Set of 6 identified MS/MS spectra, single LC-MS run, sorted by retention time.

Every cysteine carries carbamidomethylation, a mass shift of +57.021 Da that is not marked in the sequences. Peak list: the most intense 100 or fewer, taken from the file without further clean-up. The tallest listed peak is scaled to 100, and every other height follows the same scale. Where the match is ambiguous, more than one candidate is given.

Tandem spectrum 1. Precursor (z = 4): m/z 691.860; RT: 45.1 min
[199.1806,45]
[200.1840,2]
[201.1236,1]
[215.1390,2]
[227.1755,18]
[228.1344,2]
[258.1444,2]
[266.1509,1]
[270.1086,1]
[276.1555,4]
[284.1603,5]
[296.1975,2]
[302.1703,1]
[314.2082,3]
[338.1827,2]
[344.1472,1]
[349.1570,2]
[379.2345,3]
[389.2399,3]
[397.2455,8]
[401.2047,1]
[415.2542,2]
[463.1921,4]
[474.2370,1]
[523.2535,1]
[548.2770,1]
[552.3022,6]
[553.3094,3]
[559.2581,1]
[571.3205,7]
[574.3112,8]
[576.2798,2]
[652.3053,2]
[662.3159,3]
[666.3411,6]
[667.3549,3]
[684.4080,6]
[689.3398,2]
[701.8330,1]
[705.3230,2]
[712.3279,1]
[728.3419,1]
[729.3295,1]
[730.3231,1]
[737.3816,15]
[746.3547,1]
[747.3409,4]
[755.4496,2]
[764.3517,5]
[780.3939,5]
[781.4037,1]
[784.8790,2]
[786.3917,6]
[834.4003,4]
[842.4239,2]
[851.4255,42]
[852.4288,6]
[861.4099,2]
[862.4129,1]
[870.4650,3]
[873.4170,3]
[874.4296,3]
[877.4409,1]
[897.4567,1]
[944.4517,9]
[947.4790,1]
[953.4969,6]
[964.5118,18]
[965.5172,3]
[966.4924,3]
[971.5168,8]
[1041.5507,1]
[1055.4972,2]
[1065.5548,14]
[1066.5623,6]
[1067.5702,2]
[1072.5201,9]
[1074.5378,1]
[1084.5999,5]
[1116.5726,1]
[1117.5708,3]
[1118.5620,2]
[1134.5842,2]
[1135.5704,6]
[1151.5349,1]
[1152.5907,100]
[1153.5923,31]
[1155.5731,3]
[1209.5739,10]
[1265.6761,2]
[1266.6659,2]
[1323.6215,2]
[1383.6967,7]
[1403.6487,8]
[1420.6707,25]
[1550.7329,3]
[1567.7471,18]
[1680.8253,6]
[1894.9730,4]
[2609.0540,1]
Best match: KQNTVIADTLIFPNHQASPDHVYR - 99%
Cleavages seen: 17 of 23
Fragment annotation:
- y2, 338.1827
- y4, 574.3112
- y5, 689.3398
- y6, 786.3917
- y7, 873.4170
- y8, 944.4517
- y9, 1072.5201
- y10, 1209.5739
- y11, 1323.6215
- y11^2, 662.3159
- y12, 1420.6707
- y12^3, 474.2370
- y13, 1567.7471
- y13^3, 523.2535
- y14, 1680.8253
- y15^2, 897.4567
- y16, 1894.9730
- b5, 571.3205
- b6, 684.4080
- b7, 755.4496
- b8, 870.4650
- b9, 971.5168
- b10, 1084.5999
- y9-17, 1055.4972
- y12-17, 1403.6487
- y12-18^2, 701.8330
- y13-17, 1550.7329
- b9-18, 953.4969
- b21-18^2, 1155.5731
- internal TVI-18, 296.1975
- internal TVI, 314.2082
- internal IADT, 401.2047

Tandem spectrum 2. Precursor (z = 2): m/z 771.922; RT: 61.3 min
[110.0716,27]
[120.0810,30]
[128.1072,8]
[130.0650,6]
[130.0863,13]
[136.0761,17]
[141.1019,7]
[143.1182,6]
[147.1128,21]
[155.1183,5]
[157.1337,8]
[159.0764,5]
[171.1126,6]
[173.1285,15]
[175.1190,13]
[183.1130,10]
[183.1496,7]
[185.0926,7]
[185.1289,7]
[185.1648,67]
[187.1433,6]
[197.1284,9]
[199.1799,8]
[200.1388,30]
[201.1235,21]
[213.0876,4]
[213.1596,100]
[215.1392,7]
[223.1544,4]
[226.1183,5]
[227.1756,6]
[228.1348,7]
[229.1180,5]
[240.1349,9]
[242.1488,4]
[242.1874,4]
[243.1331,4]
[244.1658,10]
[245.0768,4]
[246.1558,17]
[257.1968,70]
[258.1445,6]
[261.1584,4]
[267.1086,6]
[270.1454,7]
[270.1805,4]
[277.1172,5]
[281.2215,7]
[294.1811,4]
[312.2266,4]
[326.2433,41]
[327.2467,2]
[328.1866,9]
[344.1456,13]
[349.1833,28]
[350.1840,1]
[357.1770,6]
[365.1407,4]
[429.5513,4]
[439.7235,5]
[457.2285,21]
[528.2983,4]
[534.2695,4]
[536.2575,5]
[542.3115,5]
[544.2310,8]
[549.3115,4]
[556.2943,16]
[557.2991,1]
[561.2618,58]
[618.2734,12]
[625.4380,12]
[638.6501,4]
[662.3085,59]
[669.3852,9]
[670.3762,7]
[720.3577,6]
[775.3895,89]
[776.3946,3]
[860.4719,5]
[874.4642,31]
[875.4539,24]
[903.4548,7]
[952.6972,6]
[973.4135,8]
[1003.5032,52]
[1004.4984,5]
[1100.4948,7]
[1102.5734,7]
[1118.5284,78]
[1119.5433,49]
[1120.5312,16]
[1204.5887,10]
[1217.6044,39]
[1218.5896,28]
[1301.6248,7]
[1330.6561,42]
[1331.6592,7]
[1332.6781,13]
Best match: IVLVDEVLTPDSSR - 99%
Cleavages seen: 10 of 13
Fragment annotation:
- y1, 175.1190
- y3, 349.1833
- y5, 561.2618
- y6, 662.3085
- y7, 775.3895
- y8, 874.4642
- y9, 1003.5032
- y10, 1118.5284
- y11, 1217.6044
- b2, 213.1596
- b3, 326.2433
- b6, 669.3852
- y5-17, 544.2310
- a2, 185.1648
- internal PD-28, 185.0926
- internal LT-28, 187.1433
- internal LT-18, 197.1284
- internal EV-28, 201.1235
- internal PD, 213.0876
- internal LT, 215.1392
- internal EV, 229.1180
- internal DE, 245.0768
- internal VLV, 312.2266
- internal LVD, 328.1866
- internal VDE, 344.1456
- internal LVDE, 457.2285
- b3 M+1, 327.2467
- y3 M+1, 350.1840
- y7 M+1, 776.3946
- y9 M+1, 1004.4984

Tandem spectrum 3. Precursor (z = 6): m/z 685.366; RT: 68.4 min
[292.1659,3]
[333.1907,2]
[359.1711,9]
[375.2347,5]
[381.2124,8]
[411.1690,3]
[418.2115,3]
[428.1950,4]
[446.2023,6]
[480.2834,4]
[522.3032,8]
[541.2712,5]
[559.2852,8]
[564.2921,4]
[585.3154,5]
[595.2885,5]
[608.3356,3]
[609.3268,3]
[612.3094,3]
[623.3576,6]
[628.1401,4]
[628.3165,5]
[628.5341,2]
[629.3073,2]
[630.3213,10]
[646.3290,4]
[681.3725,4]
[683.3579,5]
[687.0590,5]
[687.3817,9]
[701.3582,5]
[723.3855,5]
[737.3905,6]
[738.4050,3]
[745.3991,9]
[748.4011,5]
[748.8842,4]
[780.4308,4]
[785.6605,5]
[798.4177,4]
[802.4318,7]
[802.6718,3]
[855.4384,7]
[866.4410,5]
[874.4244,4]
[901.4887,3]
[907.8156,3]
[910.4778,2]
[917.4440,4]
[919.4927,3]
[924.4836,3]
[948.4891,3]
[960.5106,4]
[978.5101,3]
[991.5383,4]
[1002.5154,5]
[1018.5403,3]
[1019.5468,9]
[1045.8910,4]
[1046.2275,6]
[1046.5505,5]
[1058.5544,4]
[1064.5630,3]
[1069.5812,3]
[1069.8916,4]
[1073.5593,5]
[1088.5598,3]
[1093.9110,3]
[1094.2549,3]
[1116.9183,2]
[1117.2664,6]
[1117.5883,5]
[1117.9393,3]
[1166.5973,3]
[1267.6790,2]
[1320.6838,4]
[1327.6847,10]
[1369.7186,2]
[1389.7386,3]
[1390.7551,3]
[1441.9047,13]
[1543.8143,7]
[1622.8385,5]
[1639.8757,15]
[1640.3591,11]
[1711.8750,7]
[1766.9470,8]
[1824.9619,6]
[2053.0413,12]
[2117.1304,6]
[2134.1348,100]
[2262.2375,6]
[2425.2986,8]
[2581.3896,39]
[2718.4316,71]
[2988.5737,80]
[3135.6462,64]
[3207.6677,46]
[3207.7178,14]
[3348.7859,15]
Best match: ISPNFSIAAAFGNVHGVYKPGNVQLRPEILGDHQVYAK - 99%
Cleavages seen: 19 of 37
Fragment annotation:
- y3, 381.2124
- y4, 480.2834
- y5, 608.3356
- y6, 745.3991
- y8, 917.4440
- y12, 1369.7186
- y15, 1766.9470
- y19, 2134.1348
- y20, 2262.2375
- y21, 2425.2986
- y23, 2581.3896
- y24, 2718.4316
- y27, 2988.5737
- y28, 3135.6462
- y28^3, 1045.8910
- y29^3, 1069.5812
- y31, 3348.7859
- y31^3, 1116.9183
- b5, 559.2852
- b6, 646.3290
- b9, 901.4887
- b14, 1389.7386
- b21^2, 1064.5630
- y19-17, 2117.1304
- y19-18^2, 1058.5544
- b5-18, 541.2712
- b6-18, 628.3165
- b19-18^2, 978.5101
- b20-18, 2053.0413
- internal YK, 292.1659
- internal PNF, 359.1711
- internal FGNV, 418.2115
- internal SPNF, 446.2023
- internal PNFSIA, 630.3213
- y28^3 M+1, 1046.2275

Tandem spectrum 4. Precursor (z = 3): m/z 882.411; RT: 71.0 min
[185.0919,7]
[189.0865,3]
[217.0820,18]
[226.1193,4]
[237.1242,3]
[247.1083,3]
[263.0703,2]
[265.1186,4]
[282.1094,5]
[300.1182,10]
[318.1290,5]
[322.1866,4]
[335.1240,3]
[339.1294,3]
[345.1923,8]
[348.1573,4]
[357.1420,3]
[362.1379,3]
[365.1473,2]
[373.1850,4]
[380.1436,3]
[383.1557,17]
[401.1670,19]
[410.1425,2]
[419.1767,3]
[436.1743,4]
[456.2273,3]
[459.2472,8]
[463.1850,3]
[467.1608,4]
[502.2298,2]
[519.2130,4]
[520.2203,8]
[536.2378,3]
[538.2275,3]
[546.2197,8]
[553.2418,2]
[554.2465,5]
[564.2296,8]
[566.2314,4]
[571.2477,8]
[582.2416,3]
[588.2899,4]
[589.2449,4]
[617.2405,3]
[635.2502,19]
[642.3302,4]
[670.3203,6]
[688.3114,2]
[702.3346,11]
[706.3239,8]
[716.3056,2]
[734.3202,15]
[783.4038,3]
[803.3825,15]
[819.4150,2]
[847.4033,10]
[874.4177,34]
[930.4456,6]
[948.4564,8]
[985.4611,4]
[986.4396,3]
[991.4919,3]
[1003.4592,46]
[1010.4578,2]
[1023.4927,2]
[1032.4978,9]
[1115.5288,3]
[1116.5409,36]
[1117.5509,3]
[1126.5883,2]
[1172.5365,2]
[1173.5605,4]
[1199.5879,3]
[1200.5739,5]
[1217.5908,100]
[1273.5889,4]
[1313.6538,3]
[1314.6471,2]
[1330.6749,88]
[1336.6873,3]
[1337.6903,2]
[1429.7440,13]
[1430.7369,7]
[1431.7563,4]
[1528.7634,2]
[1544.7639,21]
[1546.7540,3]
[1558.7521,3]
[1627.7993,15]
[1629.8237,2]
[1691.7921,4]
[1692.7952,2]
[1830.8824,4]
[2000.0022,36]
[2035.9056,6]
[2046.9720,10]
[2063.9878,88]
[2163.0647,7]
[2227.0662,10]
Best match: TDTTYPAGFM[+15.9949]DVITLEATNEHFR - 99%
Cleavages seen: 18 of 22
Fragment annotation:
- y2, 322.1866
- y3, 459.2472
- y4, 588.2899
- y5, 702.3346
- y6, 803.3825
- y7, 874.4177
- y8, 1003.4592
- y8^2, 502.2298
- y9, 1116.5409
- y10, 1217.5908
- y11, 1330.6749
- y12, 1429.7440
- y13, 1544.7639
- y14, 1691.7921
- y16^2, 948.4564
- y18, 2063.9878
- y18^2, 1032.4978
- y19, 2227.0662
- b2, 217.0820
- b3, 318.1290
- b4, 419.1767
- b5, 582.2416
- y8-17, 986.4396
- y10-18, 1199.5879
- y10-17, 1200.5739
- y11-17, 1313.6538
- y14-64, 1627.7993
- y18-17, 2046.9720
- y18-18^2, 1023.4927
- y19-64, 2163.0647
- b3-18, 300.1182
- b4-18, 401.1670
- b5-18, 564.2296
- a2, 189.0865
- a5, 554.2465
- internal PAG, 226.1193
- internal TY-28, 237.1242
- internal TY-18, 247.1083
- internal M[+15.9949]D, 263.0703
- internal TY, 265.1186
- internal M[+15.9949]DV, 362.1379
- internal PAGF, 373.1850
- internal GFM[+15.9949]D, 467.1608
- internal PAGFM[+15.9949], 520.2203
- internal PAGFM[+15.9949]D, 635.2502
- y9 M+1, 1117.5509
- y11-17 M+1, 1314.6471
- y12 M+1, 1430.7369
- y14 M+1, 1692.7952

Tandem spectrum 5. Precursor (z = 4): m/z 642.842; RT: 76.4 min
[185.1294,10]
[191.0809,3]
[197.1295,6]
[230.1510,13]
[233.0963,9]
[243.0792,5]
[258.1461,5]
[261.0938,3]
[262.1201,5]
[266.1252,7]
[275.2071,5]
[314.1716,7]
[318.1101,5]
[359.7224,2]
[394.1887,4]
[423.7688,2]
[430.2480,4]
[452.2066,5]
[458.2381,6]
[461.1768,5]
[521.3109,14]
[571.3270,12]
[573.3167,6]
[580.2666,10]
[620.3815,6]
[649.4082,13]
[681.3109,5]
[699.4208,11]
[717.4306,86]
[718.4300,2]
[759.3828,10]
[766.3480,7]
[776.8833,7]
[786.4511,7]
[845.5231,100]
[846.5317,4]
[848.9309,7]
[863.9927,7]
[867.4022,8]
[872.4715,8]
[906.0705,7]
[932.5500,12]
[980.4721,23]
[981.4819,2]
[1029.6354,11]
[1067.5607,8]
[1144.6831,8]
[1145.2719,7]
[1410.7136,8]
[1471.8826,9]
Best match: AIEMEGLTWGAHQWIPVGFGIKK - 90%
Cleavages seen: 6 of 22
Fragment annotation:
- y2, 275.2071
- y6, 649.4082
- y8, 845.5231
- y10, 1144.6831
- b2, 185.1294
- b3, 314.1716
- b18-17^2, 980.4721
- internal GFG, 262.1201
- internal GAH, 266.1252
- internal MEG, 318.1101
- internal HQW, 452.2066
- internal GLTW, 458.2381
- internal PVGFGI, 571.3270
- y8 M+1, 846.5317

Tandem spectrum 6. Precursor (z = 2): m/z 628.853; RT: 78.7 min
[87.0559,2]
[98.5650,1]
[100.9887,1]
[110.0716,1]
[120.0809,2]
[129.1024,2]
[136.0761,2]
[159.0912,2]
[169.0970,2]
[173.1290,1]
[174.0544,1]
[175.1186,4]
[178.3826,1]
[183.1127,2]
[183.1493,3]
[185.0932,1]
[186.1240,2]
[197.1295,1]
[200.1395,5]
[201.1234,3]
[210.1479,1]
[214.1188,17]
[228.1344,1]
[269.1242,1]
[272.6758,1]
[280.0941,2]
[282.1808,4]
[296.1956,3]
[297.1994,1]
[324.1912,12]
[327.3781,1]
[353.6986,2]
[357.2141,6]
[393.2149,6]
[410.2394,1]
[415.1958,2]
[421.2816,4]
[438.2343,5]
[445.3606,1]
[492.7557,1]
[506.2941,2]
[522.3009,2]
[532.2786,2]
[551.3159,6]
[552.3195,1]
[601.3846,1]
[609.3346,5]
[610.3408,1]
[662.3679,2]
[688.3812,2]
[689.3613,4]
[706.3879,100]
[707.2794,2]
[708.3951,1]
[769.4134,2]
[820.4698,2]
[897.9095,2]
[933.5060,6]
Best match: [-17.0265]-QIVNIPSFTVR - 99%
Cleavages seen: 6 of 10
Fragment annotation:
- y1, 175.1186
- y4, 522.3009
- y5, 609.3346
- y6, 706.3879
- y6^2, 353.6986
- y7^2, 410.2394
- y8, 933.5060
- b3, 324.1912
- b4, 438.2343
- b5, 551.3159
- y6-18, 688.3812
- y6-17, 689.3613
- a2, 197.1295
- a3, 296.1956
- internal TV-28, 173.1290
- internal TV-18, 183.1127
- internal PS, 185.0932
- internal VN-28, 186.1240
- internal NI-28, 200.1395
- internal TV, 201.1234
- internal VN, 214.1188
- internal NI, 228.1344
- internal PSFTV, 532.2786
- N immonium, 87.0559
- F immonium, 120.0809
- a3 M+1, 297.1994
- b5 M+1, 552.3195
- y5 M+1, 610.3408

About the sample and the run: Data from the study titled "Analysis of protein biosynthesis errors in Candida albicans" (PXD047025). Organism(s): Candida albicans. The sample: strain: T0; genotype: wild type; material: cells; medium: YPD; time: exponential phase (OD 1.0-1.5). Proteins were digested with trypsin. What were the spectra measured on? Q Exactive.